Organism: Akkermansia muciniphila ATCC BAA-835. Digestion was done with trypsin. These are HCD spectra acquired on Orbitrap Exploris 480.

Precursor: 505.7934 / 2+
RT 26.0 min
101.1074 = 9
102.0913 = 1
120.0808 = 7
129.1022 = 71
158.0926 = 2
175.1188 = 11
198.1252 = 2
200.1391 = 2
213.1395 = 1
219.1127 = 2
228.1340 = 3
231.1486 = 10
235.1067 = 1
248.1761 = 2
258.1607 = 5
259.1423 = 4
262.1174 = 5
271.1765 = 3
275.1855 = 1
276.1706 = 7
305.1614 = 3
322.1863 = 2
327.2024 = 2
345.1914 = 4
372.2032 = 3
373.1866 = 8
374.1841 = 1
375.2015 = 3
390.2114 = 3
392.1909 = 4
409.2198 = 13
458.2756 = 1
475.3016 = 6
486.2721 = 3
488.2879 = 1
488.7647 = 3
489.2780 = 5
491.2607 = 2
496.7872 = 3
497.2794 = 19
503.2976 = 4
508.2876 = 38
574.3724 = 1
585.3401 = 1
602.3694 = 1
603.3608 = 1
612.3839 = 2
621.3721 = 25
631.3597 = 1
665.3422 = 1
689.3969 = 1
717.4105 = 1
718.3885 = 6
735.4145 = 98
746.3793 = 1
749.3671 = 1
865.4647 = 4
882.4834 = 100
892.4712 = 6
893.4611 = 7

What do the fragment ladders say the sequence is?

The uncharged mass of the precursor at m/z 505.7934 (2+) is 1009.572 Da.

y ladder as read from the C-terminus, with water plus a proton (19.018) as the base:
y1 175.1188: +156.1010 = R
y2 322.1863: +147.0675 = F
y3 409.2198: +87.0335 = S
y4 508.2876: +99.0678 = V
y5 621.3721: +113.0845 = L/I
y6 735.4145: +114.0424 = N
y7 882.4834: +147.0689 = F
Taking the last y ion from MH+ leaves 128.10 = K

b series (read from the N-terminus; start 1.007, a proton):
b2 276.1706: +275.1633 = a gap, perhaps F + K
b3 390.2114: +114.0408 = N
b4 503.2976: +113.0862 = L/I
b5 602.3694: +99.0718 = V
b6 689.3969: +87.0275 = S
End of the b ladder to MH+ - H2O: 303.17 = a gap, perhaps F + R

The spectrum is assigned to KFNIVSFR, calculated mass 1009.571 Da. The ladders do not distinguish L from I.

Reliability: 99%
Explained peaks: y1 (175.1188), y2 (322.1863), y3 (409.2198), y4 (508.2876), y5 (621.3721), y6 (735.4145), y7 (882.4834), b2 (276.1706), b3 (390.2114), b4 (503.2976), b5 (602.3694), b6 (689.3969), y1-NH3 (158.0926), y2-NH3 (305.1614), y3-NH3 (392.1909), y4-NH3 (491.2607), y5-H2O (603.3608), y6-H2O (717.4105), y6-NH3 (718.3885), y7-NH3 (865.4647), b2-H2O (258.1607), b2-NH3 (259.1423), b3-H2O (372.2032), b3-NH3 (373.1866), b4-NH3 (486.2721), b5-NH3 (585.3401), a1 (101.1074), a2 (248.1761), a4 (475.3016), a5 (574.3724), prec-H2O²⁺ (496.7872), prec-NH3²⁺ (497.2794), int. NI-CO (200.1391), int. NI (228.1340), int. SF (235.1067), int. FN (262.1174), int. NIV (327.2024), int. FNI (375.2015), imm. F (120.0808)